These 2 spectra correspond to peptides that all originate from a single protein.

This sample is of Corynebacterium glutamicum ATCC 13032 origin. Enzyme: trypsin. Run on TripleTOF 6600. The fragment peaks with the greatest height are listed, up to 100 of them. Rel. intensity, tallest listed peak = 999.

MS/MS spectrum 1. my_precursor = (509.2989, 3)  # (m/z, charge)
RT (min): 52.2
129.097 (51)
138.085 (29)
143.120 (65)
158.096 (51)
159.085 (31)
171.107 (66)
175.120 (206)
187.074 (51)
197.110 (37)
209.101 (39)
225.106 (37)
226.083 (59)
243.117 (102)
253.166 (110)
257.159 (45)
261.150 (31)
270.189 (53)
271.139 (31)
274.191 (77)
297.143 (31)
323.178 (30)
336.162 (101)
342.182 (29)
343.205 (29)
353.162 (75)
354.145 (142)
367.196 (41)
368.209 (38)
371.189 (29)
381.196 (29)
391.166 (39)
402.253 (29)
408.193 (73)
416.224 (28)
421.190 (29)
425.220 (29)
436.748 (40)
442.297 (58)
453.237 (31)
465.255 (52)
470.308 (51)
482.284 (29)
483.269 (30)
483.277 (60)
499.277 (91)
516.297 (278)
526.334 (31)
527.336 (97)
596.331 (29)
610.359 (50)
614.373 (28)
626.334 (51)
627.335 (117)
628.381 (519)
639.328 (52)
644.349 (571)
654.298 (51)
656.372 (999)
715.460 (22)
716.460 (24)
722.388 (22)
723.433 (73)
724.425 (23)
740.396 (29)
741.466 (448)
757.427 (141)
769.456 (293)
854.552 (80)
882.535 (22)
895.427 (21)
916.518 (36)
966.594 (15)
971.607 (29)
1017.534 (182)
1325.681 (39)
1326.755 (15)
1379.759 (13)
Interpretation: LRTVGELIQNQVR [99%]
Assignments: 175.12 -> y1; 274.19 -> y2; 402.25 -> y3; 516.30 -> y4; 644.35 -> y5; 757.43 -> y6; 270.19 -> b2; 470.31 -> b4; 527.34 -> b5; 656.37 -> b6; 769.46 -> b7; 882.54 -> b8; 158.10 -> y1-NH3; 257.16 -> y2-NH3; 740.40 -> y6-NH3; 253.17 -> b2-NH3; 628.38 -> a6; 741.47 -> a7; 854.55 -> a8

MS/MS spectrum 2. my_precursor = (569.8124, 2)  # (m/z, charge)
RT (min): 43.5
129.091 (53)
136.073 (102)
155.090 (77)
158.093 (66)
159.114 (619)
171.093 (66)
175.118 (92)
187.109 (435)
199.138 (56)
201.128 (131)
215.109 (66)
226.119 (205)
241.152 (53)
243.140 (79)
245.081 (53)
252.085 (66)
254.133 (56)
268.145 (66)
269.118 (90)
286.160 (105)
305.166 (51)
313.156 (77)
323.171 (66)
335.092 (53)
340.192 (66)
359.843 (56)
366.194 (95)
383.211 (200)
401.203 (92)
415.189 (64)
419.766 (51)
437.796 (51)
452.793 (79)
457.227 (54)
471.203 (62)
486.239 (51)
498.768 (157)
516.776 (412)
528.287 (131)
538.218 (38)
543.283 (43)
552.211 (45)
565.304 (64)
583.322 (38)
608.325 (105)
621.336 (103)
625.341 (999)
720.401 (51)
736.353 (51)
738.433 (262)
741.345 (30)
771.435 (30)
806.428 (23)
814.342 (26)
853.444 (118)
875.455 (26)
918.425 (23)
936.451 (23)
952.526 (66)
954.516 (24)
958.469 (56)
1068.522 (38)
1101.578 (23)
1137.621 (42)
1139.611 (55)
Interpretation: SVVDIPGAPQR [99%]
Assignments: 175.12 -> y1; 528.29 -> y5; 625.34 -> y6; 738.43 -> y7; 853.44 -> y8; 952.53 -> y9; 187.11 -> b2; 401.20 -> b4; 158.09 -> y1-NH3; 383.21 -> y3-NH3; 608.33 -> y6-NH3; 159.11 -> a2; 226.12 -> int. PQ; 323.17 -> int. PGAP

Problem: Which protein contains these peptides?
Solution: DNA-directed RNA polymerase subunit beta (rpoB, Q8NT26).

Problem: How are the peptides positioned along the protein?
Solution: SVVDIPGAPQR (15-25), LRTVGELIQNQVR (366-378).

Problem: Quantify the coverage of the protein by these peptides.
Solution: 2%, that is 24 of 1165 residues.